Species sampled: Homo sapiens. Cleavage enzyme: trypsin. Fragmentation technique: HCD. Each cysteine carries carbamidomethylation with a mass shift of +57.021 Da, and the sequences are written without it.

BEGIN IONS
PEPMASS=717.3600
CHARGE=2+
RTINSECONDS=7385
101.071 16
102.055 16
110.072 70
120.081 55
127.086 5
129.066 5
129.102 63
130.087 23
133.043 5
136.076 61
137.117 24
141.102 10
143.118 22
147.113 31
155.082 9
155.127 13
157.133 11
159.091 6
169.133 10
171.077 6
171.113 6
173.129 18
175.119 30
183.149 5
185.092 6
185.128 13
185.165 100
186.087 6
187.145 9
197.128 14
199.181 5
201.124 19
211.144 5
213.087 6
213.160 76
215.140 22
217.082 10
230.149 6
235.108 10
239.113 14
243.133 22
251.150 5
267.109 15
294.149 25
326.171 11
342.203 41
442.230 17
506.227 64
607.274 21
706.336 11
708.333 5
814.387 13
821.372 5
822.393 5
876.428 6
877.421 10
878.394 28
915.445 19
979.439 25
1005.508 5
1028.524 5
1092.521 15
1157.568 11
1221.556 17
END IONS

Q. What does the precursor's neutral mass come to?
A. In daltons, 1432.705, from (m/z − 1.00728) × 2.

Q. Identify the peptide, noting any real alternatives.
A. VIELTGDVTPDM[Oxidation]K
Match probability: 99%

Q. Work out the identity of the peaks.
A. immonium E (102.055), y1-18 (129.102), y1-17 (130.087), y1 (147.113), a2 (185.165), b2 (213.160), y2-64 (230.149), y2 (294.149), b3 (342.203), y4-64 (442.230), y4 (506.227), y5 (607.274), y6 (706.336), y7 (821.372), y8 (878.394), y9-64 (915.445), y9 (979.439), y10-64 (1028.524), y10 (1092.521), y11-64 (1157.568), y11 (1221.556)

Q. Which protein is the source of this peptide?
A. Activating signal cointegrator 1 complex subunit 3 (ASCC3, Q8N3C0), residues 1404 to 1416.

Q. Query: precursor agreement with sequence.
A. Computed m/z 717.3632, giving -4.5 ppm error.

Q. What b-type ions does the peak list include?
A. b2 and b3.

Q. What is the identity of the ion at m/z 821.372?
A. mz=821.372; ion=y7; description=the last 7 residues (DVTPDMK), charge 1+